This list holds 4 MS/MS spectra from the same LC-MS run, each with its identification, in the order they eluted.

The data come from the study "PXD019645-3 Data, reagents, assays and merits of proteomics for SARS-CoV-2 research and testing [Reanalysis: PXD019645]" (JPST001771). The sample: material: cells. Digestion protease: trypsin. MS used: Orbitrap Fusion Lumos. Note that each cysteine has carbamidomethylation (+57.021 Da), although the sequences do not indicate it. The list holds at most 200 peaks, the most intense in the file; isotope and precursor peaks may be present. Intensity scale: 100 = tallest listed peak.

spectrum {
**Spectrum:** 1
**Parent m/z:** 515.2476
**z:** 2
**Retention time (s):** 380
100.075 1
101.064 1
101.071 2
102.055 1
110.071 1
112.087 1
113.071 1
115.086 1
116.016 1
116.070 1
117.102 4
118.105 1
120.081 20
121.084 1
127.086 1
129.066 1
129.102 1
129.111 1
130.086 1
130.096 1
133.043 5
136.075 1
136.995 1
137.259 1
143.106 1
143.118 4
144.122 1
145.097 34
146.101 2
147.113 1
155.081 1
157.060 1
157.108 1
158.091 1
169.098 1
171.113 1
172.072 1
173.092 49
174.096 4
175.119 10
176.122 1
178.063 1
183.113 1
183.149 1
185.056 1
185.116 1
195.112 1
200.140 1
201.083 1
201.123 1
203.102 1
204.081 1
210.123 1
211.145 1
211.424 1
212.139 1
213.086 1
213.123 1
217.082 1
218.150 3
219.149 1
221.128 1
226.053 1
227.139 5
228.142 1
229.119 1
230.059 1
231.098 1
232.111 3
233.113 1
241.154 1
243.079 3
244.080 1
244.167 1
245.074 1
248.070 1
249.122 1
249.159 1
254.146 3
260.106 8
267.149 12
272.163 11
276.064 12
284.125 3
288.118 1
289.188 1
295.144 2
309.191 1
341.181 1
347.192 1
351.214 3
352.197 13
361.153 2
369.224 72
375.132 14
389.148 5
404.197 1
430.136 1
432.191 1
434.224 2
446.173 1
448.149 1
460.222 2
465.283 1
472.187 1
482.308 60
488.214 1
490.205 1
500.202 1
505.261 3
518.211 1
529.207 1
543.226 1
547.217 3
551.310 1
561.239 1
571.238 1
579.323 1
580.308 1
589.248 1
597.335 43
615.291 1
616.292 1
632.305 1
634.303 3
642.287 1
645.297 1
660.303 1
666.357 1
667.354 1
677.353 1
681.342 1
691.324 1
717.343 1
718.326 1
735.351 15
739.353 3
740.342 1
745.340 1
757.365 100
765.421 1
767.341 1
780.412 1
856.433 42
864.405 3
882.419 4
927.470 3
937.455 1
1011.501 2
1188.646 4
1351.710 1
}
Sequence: FFTEASEAK (90%)
PTMs: none
Precursor error: -0.8 ppm
Annotation:
147.113  y1
218.150  y2
347.192  y3
434.224  y4
505.261  y5
634.303  y6
735.351  y7
882.419  y8
295.144  b2
129.102  y1-H2O
130.086  y1-NH3
200.140  y2-H2O
201.123  y2-NH3
616.292  y6-H2O
717.343  y7-H2O
718.326  y7-NH3
864.405  y8-H2O
267.149  a2
102.055  immonium E
120.081  immonium F
121.084  immonium F iso1

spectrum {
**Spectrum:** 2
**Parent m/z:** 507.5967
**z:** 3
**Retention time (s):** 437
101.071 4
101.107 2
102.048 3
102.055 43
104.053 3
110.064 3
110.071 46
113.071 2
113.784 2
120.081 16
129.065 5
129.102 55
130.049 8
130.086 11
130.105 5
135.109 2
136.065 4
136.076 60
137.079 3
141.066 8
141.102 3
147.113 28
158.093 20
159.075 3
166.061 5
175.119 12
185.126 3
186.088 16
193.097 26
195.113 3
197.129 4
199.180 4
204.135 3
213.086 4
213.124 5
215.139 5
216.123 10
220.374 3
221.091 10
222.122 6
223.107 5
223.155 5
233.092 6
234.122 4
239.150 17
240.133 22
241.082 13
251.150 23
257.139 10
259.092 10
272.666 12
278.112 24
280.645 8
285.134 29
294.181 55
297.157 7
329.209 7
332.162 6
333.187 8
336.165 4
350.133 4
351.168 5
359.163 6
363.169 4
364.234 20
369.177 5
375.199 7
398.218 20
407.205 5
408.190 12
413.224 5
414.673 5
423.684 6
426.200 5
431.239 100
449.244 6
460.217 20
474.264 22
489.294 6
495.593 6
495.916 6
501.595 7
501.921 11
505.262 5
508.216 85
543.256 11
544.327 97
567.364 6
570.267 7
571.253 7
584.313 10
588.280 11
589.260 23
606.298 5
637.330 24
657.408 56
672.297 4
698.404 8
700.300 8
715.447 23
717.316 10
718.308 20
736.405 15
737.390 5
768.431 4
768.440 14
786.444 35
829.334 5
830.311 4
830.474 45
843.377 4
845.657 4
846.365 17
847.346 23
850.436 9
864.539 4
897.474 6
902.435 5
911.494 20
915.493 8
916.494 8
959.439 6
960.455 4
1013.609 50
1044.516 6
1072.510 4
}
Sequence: QKGYEEEIIHFK (99%)
PTMs: none
Precursor error: +0.8 ppm
Annotation:
147.113  y1
294.181  y2
431.239  y3
216.123  y3 2+
544.327  y4
272.666  y4 2+
657.408  y5
329.209  y5 2+
786.444  y6
915.493  y7
129.102  y1-H2O
130.086  y1-NH3
768.440  y6-H2O
897.474  y7-H2O
449.244  y7-H2O 2+
239.150  b2-H2O
240.133  b2-NH3
120.081  b2-H2O 2+
297.157  b3-NH3
460.217  b4-NH3
588.280  b5-H2O
589.260  b5-NH3
717.316  b6-H2O
718.308  b6-NH3
359.163  b6-H2O 2+
846.365  b7-H2O
847.346  b7-NH3
423.684  b7-H2O 2+
959.439  b8-H2O
101.071  a1
501.595  parent-H2O 3+
501.921  parent-NH3 3+
193.097  internal GY-CO
221.091  internal GY
223.155  internal IH-CO
241.082  internal EE-H2O
251.150  internal IH
257.139  internal HF-CO
259.092  internal EE
285.134  internal HF
350.133  internal GYE
364.234  internal IIH
398.218  internal IHF
101.107  immonium K
102.055  immonium E
110.071  immonium H
136.076  immonium Y
130.105  y1-H2O iso1
137.079  immonium Y iso1
916.494  y7 iso1

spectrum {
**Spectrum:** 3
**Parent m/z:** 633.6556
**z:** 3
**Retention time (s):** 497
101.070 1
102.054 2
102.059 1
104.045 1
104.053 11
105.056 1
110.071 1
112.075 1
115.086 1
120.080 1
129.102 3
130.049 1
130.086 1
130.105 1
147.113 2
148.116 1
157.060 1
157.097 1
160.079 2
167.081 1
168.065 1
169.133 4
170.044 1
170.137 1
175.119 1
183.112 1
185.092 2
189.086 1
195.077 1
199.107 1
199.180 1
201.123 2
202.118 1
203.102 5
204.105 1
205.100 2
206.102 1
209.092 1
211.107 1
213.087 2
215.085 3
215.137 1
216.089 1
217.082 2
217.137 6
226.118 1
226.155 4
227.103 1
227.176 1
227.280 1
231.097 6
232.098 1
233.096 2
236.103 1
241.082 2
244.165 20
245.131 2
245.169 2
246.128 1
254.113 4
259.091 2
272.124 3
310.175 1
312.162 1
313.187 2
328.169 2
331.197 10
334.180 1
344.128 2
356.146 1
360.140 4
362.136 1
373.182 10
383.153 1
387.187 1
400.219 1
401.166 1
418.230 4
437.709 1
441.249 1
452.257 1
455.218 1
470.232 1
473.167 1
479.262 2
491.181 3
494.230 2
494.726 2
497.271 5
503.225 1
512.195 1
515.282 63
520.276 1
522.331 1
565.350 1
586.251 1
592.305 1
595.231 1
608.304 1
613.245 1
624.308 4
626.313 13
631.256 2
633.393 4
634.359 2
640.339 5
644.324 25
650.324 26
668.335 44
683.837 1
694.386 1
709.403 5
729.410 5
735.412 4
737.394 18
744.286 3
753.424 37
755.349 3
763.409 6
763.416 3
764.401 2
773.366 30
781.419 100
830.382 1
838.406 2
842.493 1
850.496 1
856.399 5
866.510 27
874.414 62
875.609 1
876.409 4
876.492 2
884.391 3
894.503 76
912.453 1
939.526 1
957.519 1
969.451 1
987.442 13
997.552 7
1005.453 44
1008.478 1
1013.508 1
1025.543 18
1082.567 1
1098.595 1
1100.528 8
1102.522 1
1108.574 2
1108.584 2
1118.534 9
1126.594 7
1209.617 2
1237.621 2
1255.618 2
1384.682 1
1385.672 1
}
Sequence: SERPPTILMTEEPSSPK (99%)
PTMs: none
Precursor error: -0.3 ppm
Annotation:
147.113  y1
244.165  y2
331.197  y3
418.230  y4
515.282  y5
644.324  y6
773.366  y7
387.187  y7 2+
874.414  y8
437.709  y8 2+
1005.453  y9
1118.534  y10
217.082  b2
373.182  b3
470.232  b4
668.335  b6
781.419  b7
894.503  b8
1025.543  b9
1126.594  b10
1384.682  b12
129.102  y1-H2O
130.086  y1-NH3
226.155  y2-H2O
313.187  y3-H2O
157.097  y3-H2O 2+
400.219  y4-H2O
497.271  y5-H2O
626.313  y6-H2O
755.349  y7-H2O
856.399  y8-H2O
987.442  y9-H2O
494.230  y9-H2O 2+
1100.528  y10-H2O
650.324  b6-H2O
763.409  b7-H2O
876.492  b8-H2O
1108.584  b10-H2O
1237.621  b11-H2O
683.837  b12-H2O 2+
189.086  a2
640.339  a6
753.424  a7
866.510  a8
997.552  a9
1098.595  a10
167.081  internal PS-H2O
185.092  internal PS
199.107  internal PT
199.180  internal IL-CO
203.102  internal TE-CO
205.100  internal MT-CO
209.092  internal EP-H2O
213.087  internal TE-H2O
215.085  internal MT-H2O
215.137  internal TI
217.137  internal LM-CO
227.103  internal EP
227.176  internal IL
231.097  internal TE
233.096  internal MT
241.082  internal EE-H2O
245.131  internal LM
254.113  internal PSS-H2O
259.091  internal EE
272.124  internal PSS
344.128  internal MTE-H2O
356.146  internal EEP
360.140  internal TEE
362.136  internal MTE
401.166  internal EPSS
452.257  internal RPPT
491.181  internal MTEE
522.331  internal PPTIL
102.054  immonium E
104.053  immonium M
105.056  immonium M iso1
130.105  y1-H2O iso1
148.116  y1 iso1
204.105  internal TE-CO iso1
206.102  internal MT-CO iso1
216.089  internal MT-H2O iso1
232.098  internal TE iso1
245.169  y2 iso1

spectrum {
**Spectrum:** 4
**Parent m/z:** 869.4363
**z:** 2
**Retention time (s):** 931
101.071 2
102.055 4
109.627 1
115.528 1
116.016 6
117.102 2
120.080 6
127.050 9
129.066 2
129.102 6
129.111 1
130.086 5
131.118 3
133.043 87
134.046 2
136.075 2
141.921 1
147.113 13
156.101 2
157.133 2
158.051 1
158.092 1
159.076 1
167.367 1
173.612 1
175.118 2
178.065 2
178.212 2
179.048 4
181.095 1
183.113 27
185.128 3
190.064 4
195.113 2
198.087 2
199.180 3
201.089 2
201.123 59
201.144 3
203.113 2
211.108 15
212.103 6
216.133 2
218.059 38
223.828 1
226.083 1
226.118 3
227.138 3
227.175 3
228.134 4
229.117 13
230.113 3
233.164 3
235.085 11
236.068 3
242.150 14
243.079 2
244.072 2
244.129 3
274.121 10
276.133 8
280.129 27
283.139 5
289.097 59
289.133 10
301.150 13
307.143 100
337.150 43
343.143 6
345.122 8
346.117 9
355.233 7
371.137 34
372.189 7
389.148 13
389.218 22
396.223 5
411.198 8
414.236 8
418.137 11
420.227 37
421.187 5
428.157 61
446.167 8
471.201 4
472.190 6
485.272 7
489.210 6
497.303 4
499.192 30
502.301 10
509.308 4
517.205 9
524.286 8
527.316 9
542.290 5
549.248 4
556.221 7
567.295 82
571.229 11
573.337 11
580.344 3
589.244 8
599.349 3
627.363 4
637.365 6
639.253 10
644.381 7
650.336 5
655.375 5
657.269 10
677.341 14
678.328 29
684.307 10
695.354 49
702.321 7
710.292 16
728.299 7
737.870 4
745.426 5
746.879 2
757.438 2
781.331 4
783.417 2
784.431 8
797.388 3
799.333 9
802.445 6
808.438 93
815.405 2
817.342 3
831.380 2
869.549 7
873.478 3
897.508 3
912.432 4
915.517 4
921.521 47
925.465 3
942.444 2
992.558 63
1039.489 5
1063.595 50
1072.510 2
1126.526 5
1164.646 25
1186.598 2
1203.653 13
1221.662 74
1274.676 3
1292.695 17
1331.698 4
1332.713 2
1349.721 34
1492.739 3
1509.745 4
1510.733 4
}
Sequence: EVCGAGTAAILQFLCK (99%)
PTMs: only the fixed ones
Precursor error: -0.5 ppm
Annotation:
147.113  y1
307.143  y2
420.227  y3
567.295  y4
695.354  y5
808.438  y6
921.521  y7
992.558  y8
1063.595  y9
1164.646  y10
1221.662  y11
1292.695  y12
1349.721  y13
1509.745  y14
229.117  b2
389.148  b3
446.167  b4
517.205  b5
817.342  b9
129.102  y1-H2O
130.086  y1-NH3
289.133  y2-H2O
678.328  y5-NH3
1203.653  y11-H2O
1492.739  y14-NH3
211.108  b2-H2O
371.137  b3-H2O
428.157  b4-H2O
499.192  b5-H2O
556.221  b6-H2O
657.269  b7-H2O
728.299  b8-H2O
799.333  b9-H2O
102.055  a1
201.123  a2
489.210  a5
129.066  internal GA
157.133  internal AI-CO
159.076  internal GT
185.128  internal AI
190.064  internal CG-CO
199.180  internal IL-CO
212.103  internal AGT-H2O
218.059  internal CG
226.118  internal TAA-H2O
227.175  internal IL
230.113  internal AGT
242.150  internal LQ
244.129  internal TAA
274.121  internal LC
276.133  internal QF
289.097  internal CGA
301.150  internal AGTA
346.117  internal CGAG
355.233  internal ILQ
389.218  internal LQF
421.187  internal FLC
502.301  internal ILQF
549.248  internal QFLC
101.071  immonium Q
120.080  immonium F
133.043  immonium C(cam)
134.046  immonium C(cam) iso1